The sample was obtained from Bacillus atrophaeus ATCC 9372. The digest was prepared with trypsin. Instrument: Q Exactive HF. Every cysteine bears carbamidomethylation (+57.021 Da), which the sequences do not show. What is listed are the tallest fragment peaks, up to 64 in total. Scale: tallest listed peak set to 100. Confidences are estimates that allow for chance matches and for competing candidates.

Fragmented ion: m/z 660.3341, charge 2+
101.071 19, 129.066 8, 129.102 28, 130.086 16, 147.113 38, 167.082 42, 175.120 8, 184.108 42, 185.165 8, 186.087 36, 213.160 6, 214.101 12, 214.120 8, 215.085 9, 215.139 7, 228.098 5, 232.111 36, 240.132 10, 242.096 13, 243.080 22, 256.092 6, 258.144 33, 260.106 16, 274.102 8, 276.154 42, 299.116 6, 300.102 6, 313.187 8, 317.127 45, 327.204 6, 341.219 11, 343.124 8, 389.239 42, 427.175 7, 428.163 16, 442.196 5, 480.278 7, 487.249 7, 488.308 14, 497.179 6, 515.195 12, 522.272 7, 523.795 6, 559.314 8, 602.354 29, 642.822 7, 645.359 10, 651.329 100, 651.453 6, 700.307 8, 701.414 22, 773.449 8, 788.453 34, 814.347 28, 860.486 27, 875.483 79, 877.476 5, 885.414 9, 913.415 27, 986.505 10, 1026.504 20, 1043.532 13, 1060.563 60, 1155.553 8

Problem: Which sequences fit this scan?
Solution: QMGQSSVNVIEK, 99%

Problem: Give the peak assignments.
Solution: 147.113 [y1], 276.154 [y2], 389.239 [y3], 488.308 [y4], 602.354 [y5], 701.414 [y6], 788.453 [y7], 875.483 [y8], 1060.563 [y10], 260.106 [b2], 317.127 [b3], 129.102 [y1-18], 130.086 [y1-17], 258.144 [y2-18], 986.505 [y9-17], 1043.532 [y10-17], 522.272 [y10-17(2+)], 242.096 [b2-18], 243.080 [b2-17], 299.116 [b3-18], 300.102 [b3-17], 427.175 [b4-18], 428.163 [b4-17], 515.195 [b5-17], 700.307 [b7-18], 814.347 [b8-18], 913.415 [b9-18], 1026.504 [b10-18], 1155.553 [b11-18], 101.071 [a1], 232.111 [a2], 651.329 [precursor-18(2+)], 185.165 [internal VI-28], 186.087 [internal GQ], 213.160 [internal VI], 214.120 [internal VN], 313.187 [internal VNV], 327.204 [internal NVI]